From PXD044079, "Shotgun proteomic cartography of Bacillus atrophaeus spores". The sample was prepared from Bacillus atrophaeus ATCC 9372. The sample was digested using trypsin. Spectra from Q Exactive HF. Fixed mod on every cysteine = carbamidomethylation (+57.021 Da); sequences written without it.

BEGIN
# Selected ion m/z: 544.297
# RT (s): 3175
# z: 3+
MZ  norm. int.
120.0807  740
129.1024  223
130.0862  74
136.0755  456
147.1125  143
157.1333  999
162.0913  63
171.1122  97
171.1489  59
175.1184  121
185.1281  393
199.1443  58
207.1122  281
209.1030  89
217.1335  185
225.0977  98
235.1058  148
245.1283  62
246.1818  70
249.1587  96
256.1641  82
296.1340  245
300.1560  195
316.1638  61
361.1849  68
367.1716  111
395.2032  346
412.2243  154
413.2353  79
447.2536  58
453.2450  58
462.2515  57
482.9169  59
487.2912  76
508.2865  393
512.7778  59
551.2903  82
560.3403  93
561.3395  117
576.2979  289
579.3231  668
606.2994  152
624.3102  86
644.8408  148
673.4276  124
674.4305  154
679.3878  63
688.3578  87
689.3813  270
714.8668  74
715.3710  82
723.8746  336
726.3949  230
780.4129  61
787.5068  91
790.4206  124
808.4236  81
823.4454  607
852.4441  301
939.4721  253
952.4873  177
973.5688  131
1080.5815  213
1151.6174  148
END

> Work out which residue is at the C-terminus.
R (arginine).

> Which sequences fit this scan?
AIASHAKEPFALGYR
Reliability: 0.99
Alternatives: -

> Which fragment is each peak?
175.12 is y1 | 395.20 is y3 | 508.29 is y4 | 579.32 is y5 | 726.39 is y6 | 823.45 is y7 | 412.22 is y7++ | 952.49 is y8 | 1080.58 is y9 | 1151.62 is y10 | 644.84 is y11++ | 688.36 is y12++ | 723.87 is y13++ | 482.92 is y13+++ | 780.41 is y14++ | 185.13 is b2 | 256.16 is b3 | 551.29 is b6 | 679.39 is b7 | 808.42 is b8 | 453.25 is b9++ | 714.87 is y13-H2O++ | 790.42 is b8-H2O | 157.13 is a2 | 171.11 is internal-LG | 209.10 is internal-HA | 217.13 is internal-PF-CO | 225.10 is internal-SH | 245.13 is internal-PF | 296.13 is internal-ASH | 316.16 is internal-PFA | 367.17 is internal-ASHA | 120.08 is Imm-F | 136.08 is Imm-Y | 715.37 is y13-H2O++ isotope